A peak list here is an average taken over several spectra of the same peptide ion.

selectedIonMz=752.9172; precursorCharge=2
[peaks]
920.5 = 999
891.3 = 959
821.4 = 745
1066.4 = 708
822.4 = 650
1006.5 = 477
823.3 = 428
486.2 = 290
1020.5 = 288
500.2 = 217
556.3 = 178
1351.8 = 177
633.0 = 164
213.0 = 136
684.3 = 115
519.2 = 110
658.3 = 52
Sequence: GPSPFVVIPEAVHR, 60%
Annotation: 486.2 b5+, 684.3 b7+, 821.4 y7+, 920.5 y8+

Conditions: Taxonomy: Zea mays. Fragmentation used: HCD. Fragment tolerance: 0.5 m/z.